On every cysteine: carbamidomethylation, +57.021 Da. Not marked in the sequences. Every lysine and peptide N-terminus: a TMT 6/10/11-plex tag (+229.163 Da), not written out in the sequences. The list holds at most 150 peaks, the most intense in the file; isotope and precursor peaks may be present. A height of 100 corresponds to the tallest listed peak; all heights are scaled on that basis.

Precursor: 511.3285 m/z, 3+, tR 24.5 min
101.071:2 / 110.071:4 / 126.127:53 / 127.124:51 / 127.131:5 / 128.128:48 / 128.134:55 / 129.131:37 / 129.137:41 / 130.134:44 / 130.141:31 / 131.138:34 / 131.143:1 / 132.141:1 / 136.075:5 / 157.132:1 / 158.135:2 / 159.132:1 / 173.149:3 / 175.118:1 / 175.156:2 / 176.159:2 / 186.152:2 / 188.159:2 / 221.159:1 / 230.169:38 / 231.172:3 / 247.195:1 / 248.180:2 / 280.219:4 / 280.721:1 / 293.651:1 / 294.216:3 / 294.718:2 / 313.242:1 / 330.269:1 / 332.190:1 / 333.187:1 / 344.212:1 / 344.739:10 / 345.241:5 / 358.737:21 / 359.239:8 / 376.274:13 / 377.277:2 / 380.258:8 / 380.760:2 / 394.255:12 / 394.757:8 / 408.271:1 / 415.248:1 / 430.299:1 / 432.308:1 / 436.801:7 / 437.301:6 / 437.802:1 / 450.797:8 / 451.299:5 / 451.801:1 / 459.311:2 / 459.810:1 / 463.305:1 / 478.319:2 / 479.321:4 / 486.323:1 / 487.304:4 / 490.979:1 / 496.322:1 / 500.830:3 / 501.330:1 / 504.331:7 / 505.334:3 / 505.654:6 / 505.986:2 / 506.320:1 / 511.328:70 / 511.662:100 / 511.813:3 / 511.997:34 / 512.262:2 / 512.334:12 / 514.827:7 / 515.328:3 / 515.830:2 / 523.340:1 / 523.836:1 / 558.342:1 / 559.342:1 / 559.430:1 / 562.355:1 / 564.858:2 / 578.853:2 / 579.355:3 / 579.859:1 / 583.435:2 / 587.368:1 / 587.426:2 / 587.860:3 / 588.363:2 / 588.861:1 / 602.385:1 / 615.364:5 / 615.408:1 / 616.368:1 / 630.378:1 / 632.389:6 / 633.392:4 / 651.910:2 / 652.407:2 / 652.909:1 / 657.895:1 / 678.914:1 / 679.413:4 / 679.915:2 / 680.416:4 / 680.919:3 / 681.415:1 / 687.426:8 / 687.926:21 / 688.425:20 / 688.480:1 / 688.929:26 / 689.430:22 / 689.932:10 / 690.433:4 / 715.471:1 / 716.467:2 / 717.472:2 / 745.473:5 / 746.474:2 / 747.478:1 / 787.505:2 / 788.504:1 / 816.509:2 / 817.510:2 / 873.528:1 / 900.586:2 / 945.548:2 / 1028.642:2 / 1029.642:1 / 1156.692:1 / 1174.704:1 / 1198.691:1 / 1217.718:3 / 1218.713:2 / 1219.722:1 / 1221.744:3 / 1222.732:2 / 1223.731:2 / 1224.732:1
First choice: KEALQQK [high, 99%]
Modified residues: only the fixed ones
Formula: C60[13C]12H125N14[15N]3O18
Calculated mass: 1530.9702 Da
Precursor mass error: -4.3 ppm
Bond coverage: 6 of 6
Precursor neutral mass: 1530.964 Da
Order not fixed by the main ion series: none
Marked peaks: 511.662 precursor 3+ iso1 | 511.328 precursor 3+ | 128.134 tag reporter | 126.127 tag reporter | 127.124 tag reporter | 128.128 tag reporter | 130.134 tag reporter | 129.137 tag reporter | 230.169 whole tag | 129.131 tag reporter | 511.997 precursor 3+ iso2 | 131.138 tag reporter | 130.141 tag reporter | 358.737 b2 2+ | 376.274 y1 | 394.255 b3 2+ | 512.334 precursor 3+ iso3 | 450.797 b4 2+ | 359.239 b2 2+ iso1 | 394.757 b3 2+ iso1 | 514.827 b5 2+ | 504.331 y2 | 505.654 precursor-NH3 3+ | 632.389 y3 | 615.364 y3-NH3 | 745.473 y4 | 127.131 tag reporter | 451.299 b4 2+ iso1 | 633.392 y3 iso1 | 487.304 y2-NH3 | 231.172 whole tag iso1 | 505.334 y2 iso1 | 294.216 b1 2+ | 579.355 b6 2+ iso1 | 515.328 b5 2+ iso1 | 787.505 b3 | 505.986 precursor-NH3 3+ iso1 | 377.277 y1 iso1 | 515.830 b5 2+ iso2 | 578.853 b6 2+ | 816.509 y5 | 945.548 y6 | 1028.642 b5 | 817.510 y5 iso1 | 746.474 y4 iso1 | 101.071 Imm-Q | 587.426 b1 | 716.467 b2 | 900.586 b4 | 294.718 b1 2+ iso1 | 131.143 tag reporter | 506.320 precursor-NH3 3+ iso2 | 486.323 y2-H2O | 1156.692 b6 | 616.368 y3-NH3 iso1 | 788.504 b3 iso1 | 132.141 tag reporter iso1 | 747.478 y4 iso2 | 451.801 b4 2+ iso2 | 1029.642 b5 iso1 | 579.859 b6 2+ iso2 | 559.430 a1

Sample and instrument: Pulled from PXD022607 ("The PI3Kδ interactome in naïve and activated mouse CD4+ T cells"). The analysed material came from Mus musculus. Experimental condition: material: CD4+ T cell blasts; extract: streptavidin affinity purification; mixed: p110δ-AviTag vs control pull-down, unstimulated vs TCR-stimulated. For digestion, trypsin was used. MS/MS on Q Exactive Plus, fragmentation by HCD.